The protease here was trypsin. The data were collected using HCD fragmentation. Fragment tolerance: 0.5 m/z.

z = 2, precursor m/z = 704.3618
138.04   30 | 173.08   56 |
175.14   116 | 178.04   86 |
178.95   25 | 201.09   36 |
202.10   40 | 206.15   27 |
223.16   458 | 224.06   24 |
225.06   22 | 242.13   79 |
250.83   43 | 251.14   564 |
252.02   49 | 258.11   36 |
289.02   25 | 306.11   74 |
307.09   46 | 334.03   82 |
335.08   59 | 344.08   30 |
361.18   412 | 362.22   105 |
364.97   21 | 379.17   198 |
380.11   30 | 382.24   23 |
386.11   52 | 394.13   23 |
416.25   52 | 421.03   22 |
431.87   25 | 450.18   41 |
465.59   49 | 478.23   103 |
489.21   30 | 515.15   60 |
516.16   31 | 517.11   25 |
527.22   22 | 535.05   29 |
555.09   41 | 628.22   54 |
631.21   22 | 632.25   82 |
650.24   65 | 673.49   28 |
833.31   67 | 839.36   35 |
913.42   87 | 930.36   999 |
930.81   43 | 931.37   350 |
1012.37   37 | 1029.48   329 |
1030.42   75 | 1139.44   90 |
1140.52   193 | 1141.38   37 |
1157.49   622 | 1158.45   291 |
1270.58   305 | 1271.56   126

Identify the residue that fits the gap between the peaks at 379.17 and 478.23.
Measured gap 99.06 versus residue mass 99.07: a match to valine (V).

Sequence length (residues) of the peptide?
11 amino acid residues.

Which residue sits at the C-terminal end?
Arginine, symbol R.

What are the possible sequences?
HLQVPC(+57.02)QELQR
Estimated confidence: 99%

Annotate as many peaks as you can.
175.14 = y1, 416.25 = y3, 833.31 = y6, 930.36 = y7, 1029.48 = y8, 1157.49 = y9, 1270.58 = y10, 251.14 = b2, 379.17 = b3, 478.23 = b4, 527.22 = y4-H2O, 913.42 = y7-NH3, 1012.37 = y8-NH3, 1139.44 = y9-H2O, 1140.52 = y9-NH3, 361.18 = b3-H2O, 223.16 = a2, 450.18 = a4, 380.11 = b3 isotope, 1030.42 = y8 isotope, 1141.38 = y9-NH3 isotope, 1158.45 = y9 isotope, 1271.56 = y10 isotope

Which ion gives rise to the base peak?
What appears at m/z 930.36 is y7, namely the last 7 residues (PCQELQR), charge 1+.